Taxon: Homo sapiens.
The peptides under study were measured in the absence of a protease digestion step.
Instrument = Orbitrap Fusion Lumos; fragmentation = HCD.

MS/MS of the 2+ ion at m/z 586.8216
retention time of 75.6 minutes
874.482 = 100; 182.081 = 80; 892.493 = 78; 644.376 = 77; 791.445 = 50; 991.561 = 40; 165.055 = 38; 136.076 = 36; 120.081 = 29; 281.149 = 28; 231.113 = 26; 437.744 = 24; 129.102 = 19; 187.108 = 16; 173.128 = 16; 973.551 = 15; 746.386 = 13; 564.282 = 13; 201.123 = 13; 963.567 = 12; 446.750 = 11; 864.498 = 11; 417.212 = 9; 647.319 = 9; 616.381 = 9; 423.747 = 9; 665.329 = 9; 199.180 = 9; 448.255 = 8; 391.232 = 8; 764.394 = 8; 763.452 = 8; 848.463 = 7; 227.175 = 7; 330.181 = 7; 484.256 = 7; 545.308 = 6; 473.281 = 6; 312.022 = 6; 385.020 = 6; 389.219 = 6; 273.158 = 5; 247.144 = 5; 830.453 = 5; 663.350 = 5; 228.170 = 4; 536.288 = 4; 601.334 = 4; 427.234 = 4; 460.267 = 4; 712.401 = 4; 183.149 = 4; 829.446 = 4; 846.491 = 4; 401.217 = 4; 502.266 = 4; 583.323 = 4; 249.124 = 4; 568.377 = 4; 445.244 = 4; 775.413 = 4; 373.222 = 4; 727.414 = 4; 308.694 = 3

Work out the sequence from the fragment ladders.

Precursor record: m/z 586.8216 | charge 2+ | neutral mass 1171.629 Da.

Take a proton (1.007) as the start and read the b series from the N-terminus:
b2 228.170: +227.163 = tentatively K + V, order unknown
b3 391.232: +163.062 = Y
b4 448.255: +57.023 = G
b5 545.308: +97.053 = P
b6 644.376: +99.068 = V
b7 791.445: +147.069 = F
b8 892.493: +101.048 = T
b9 991.561: +99.068 = V
Subtracting water and the last b ion from MH+: 163.06 = Y

Sequence with mass gaps: {227.163}YGPVFTVY.

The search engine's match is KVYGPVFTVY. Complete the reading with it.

KV weighs 227.163, for the gap of 227.163.
The whole peptide comes to 1171.628 Da, against 1171.629 measured.

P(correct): 99%
Marked peaks:
182.08  y1
281.15  y2
228.17  b2
391.23  b3
448.26  b4
545.31  b5
273.16  b5 2+
644.38  b6
791.45  b7
892.49  b8
446.75  b8 2+
991.56  b9
764.39  y7-H2O
373.22  b3-H2O
874.48  b8-H2O
437.74  b8-H2O 2+
973.55  b9-H2O
616.38  a6
763.45  a7
864.50  a8
963.57  a9
173.13  internal TV-CO
201.12  internal TV
231.11  internal FT-H2O
247.14  internal VF
249.12  internal FT
401.22  internal GPVF
417.21  internal VYGP
445.24  internal PVFT
120.08  F immonium
136.08  Y immonium